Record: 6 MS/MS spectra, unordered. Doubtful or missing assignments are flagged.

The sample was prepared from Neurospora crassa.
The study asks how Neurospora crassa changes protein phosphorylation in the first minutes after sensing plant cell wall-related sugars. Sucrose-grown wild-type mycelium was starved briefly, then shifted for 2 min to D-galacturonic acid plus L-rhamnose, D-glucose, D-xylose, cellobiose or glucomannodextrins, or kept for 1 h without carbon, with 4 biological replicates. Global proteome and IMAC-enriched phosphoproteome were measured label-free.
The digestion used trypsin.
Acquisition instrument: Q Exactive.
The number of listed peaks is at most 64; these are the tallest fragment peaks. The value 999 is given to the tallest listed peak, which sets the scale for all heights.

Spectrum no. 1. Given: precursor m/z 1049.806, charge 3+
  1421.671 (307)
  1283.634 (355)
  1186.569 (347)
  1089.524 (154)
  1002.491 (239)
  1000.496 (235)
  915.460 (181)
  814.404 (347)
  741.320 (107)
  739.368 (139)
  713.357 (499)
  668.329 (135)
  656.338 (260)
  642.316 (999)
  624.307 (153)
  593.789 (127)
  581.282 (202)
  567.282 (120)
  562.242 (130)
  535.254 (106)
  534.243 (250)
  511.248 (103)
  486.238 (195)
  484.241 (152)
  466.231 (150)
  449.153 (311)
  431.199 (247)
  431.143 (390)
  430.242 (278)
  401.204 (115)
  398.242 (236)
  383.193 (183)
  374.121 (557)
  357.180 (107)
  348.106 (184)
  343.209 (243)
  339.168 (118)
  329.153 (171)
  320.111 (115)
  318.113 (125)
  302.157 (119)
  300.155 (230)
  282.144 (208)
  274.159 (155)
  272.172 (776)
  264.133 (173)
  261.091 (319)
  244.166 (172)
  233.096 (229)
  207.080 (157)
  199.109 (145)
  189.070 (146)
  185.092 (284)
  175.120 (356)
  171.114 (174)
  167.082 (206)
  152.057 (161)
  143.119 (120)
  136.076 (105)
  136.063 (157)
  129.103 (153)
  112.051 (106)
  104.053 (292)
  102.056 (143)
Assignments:
102.056  a1
104.053  immonium M
143.119  int(GI-CO)
167.082  int(SP-H2O)
171.114  int(GI)
175.120  y1
185.092  int(SP)
189.070  int(MG)
233.096  a2
261.091  b2
264.133  int(SPP-H2O)
272.172  y2
282.144  int(SPP)
320.111  int(MMG)
343.209  y3
357.180  y7++
374.121  b3-H2O
430.242  y4
431.143  b4-H2O
449.153  b4
534.243  a5
562.242  b5
593.789  y12++
642.316  y13++
656.338  y6
713.357  y7
814.404  y8
915.460  y9
1002.491  y10
1089.524  y11
1186.569  y12
1283.634  y13
Proposed peptide: EMMGIPT[Phospho]TTTTTAATTSSPPSSTTGPESAPR selected as M+1
How sure: less likely
Competing matches: EMMGIPTT[Phospho]TTTTAATTSSPPSSTTGPESAPR selected as M+1 (less likely); EMMGIPTTT[Phospho]TTTAATTSSPPSSTTGPESAPR selected as M+1 (less likely); EMMGIPTTTTTTAATTSS[Phospho]PPSSTTGPESAPR selected as M+1 (less likely)
The fragments leave the site open.
Observed mass: 3146.396 Da (M+1 peak)

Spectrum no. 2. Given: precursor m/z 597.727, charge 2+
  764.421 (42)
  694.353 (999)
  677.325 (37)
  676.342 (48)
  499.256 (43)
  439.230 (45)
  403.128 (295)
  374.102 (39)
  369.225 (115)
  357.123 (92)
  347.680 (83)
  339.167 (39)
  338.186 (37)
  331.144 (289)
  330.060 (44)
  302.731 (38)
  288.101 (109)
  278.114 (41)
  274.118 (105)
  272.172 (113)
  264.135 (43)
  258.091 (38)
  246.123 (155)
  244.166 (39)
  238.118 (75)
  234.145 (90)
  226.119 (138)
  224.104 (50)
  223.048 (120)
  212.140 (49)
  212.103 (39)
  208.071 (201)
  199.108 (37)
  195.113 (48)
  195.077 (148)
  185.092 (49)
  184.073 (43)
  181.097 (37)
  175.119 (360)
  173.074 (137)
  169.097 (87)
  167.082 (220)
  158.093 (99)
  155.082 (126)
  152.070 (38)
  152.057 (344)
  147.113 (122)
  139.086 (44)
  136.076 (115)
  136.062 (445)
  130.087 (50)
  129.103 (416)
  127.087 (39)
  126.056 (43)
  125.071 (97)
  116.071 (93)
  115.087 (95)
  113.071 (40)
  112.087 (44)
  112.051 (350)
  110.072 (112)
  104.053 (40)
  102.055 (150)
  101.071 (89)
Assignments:
104.053  immonium M
112.087  immonium R-NH3
136.076  immonium Y
158.093  y1-NH3
175.119  y1
288.101  b3-H3PO4
338.186  y2
339.167  y6-NH3++
347.680  y6++
403.128  b4-H3PO4
439.230  y3
676.342  y6-H2O
677.325  y6-NH3
694.353  y6
Proposed peptide: SMS[Phospho]DPGTTYR
How sure: more likely than not
Competing matches: S[Phospho]MSDPGTTYR (less likely)
The fragments leave the site open.
From protein: Pyruvate dehydrogenase E1 component subunit alpha (ace-2, Q7RYJ2); Observed mass: 1193.439 Da

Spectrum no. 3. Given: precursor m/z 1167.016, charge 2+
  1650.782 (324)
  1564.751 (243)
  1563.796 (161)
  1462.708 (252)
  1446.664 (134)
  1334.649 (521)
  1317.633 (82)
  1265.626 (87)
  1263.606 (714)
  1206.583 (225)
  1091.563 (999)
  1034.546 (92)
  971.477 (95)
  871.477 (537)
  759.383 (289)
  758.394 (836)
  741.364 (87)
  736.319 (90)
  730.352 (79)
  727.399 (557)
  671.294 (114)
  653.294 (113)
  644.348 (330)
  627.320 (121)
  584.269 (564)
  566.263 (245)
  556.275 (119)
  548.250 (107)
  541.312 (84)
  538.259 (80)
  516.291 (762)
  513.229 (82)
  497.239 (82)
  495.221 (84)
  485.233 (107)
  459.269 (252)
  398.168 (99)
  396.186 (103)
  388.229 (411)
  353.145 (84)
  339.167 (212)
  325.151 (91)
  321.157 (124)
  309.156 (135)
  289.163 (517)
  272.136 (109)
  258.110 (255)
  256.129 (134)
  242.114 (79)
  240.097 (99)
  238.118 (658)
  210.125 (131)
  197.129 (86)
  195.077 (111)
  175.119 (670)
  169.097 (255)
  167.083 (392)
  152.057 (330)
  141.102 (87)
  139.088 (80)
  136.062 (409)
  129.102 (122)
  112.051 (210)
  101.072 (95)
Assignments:
101.072  immonium Q
141.102  int(PA-CO)
169.097  int(PA)
175.119  y1
238.118  int(PAS-H2O)
256.129  int(PAS)
258.110  b3-H2O
272.136  y2-NH3
289.163  y2
388.229  y3
459.269  y4
513.229  b6-H3PO4
516.291  y5
556.275  int(PASTQA)
584.269  b7-H3PO4
627.320  y6-NH3
644.348  y6
671.294  b8-H3PO4
741.364  y7-NH3
758.394  y7
871.477  y8
1034.546  y9
1091.563  y10
1206.583  y11
1263.606  y12
1317.633  y13-NH3
1334.649  y13
1462.708  y14
1650.782  y16
Proposed peptide: SSTAS[Phospho]PASTQAGDGYLNQGAVNR selected as M+1
How sure: more likely than not
Competing matches: SST[Phospho]ASPASTQAGDGYLNQGAVNR selected as M+1 (less likely); S[Phospho]STASPASTQAGDGYLNQGAVNR selected as M+1 (less likely)
The fragments leave the site open.
From protein: Uncharacterized protein (NCU06462, Q7RYV7); Observed mass: 2332.017 Da (M+1 peak)

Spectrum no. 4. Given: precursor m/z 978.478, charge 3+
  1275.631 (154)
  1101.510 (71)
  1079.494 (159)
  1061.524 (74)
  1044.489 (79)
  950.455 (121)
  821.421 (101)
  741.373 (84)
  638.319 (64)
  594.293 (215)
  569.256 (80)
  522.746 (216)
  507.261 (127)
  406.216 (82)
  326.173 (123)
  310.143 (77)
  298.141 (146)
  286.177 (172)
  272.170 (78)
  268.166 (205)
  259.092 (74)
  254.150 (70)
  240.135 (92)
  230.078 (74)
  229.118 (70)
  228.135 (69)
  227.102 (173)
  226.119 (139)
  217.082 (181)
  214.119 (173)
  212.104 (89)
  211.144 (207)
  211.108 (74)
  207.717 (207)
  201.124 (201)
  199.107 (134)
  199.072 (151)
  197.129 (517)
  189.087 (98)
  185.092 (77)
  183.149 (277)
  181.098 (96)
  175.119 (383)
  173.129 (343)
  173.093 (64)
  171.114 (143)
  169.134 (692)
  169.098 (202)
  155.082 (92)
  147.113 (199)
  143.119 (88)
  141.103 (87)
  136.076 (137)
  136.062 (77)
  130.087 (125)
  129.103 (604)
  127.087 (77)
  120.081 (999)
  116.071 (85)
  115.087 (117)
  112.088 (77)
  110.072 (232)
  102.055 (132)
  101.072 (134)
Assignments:
102.055  immonium E
110.072  immonium H
120.081  immonium F
129.103  a2
130.087  y1-NH3
147.113  y1
254.150  b3
326.173  int(EPV)
406.216  y3
507.261  y4
569.256  int(PVEEN)
594.293  y5
638.319  y11++
821.421  y7
950.455  y8
1079.494  y9
1275.631  y11
Proposed peptide: GVPLFSSHM[Oxidation]IDLSEEPVEENISTC[Carbamidomethyl]VK
How sure: highly likely
Modifications: oxidation on M9 and carbamidomethylation on C24; Chemical formula: C126H201N31O45S2; Theoretical neutral mass: 2932.3834 Da; Matched intensity: 33%; From protein: Fructose-bisphosphate aldolase (fba, P53444); Observed mass: 2932.412 Da

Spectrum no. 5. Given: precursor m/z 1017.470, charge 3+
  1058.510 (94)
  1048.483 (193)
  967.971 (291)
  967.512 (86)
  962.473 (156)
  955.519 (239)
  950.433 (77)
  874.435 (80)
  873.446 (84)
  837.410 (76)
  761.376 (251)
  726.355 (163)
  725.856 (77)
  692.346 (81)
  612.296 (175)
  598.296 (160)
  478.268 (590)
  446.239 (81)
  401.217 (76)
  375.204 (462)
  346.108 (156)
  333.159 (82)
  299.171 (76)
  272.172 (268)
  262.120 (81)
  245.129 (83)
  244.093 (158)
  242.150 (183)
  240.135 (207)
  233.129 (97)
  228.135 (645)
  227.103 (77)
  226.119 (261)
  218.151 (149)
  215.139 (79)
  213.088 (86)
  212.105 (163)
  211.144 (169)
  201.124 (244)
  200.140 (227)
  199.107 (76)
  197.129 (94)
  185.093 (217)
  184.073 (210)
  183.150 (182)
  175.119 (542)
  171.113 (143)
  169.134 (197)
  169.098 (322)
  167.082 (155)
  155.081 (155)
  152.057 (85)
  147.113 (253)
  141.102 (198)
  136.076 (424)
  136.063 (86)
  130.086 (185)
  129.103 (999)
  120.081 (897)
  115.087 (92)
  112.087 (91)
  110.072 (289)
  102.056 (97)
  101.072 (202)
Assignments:
101.072  immonium Q
110.072  immonium H
129.103  y1-H2O
130.086  y1-NH3
136.076  immonium Y
147.113  y1
242.150  b2
401.217  y5-H2O
612.296  b11++
692.346  y7
725.856  b13++
726.355  b13++ isotope
761.376  b14++
1048.483  y11
Proposed peptide: LQTDHIGHTGYINAVTIS[Phospho]PDGSLC[Carbamidomethyl]ASGGK selected as M+1
How sure: more likely than not
Competing matches: LQTDHIGHTGYINAVT[Phospho]ISPDGSLC[Carbamidomethyl]ASGGK selected as M+1 (less likely)
The fragments leave the site open.
Observed mass: 3049.388 Da (M+1 peak)

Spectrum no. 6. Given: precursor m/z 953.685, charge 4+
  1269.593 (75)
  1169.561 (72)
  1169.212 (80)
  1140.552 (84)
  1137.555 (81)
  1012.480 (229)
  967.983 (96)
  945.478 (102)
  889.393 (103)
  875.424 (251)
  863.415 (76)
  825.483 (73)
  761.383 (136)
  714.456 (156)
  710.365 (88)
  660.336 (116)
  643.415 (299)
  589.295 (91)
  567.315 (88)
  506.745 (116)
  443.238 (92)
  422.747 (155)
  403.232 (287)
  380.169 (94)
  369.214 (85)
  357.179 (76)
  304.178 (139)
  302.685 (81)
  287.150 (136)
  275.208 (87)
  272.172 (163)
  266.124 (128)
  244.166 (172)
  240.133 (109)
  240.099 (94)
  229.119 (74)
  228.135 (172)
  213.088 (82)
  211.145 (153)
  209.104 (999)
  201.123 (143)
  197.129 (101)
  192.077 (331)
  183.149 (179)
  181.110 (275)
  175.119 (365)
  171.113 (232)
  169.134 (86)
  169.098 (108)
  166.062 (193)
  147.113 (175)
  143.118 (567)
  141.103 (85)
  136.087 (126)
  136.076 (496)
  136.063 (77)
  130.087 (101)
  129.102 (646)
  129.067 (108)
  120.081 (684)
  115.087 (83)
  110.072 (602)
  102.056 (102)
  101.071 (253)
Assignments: -
Proposed peptide: unidentified
Observed mass: 3810.711 Da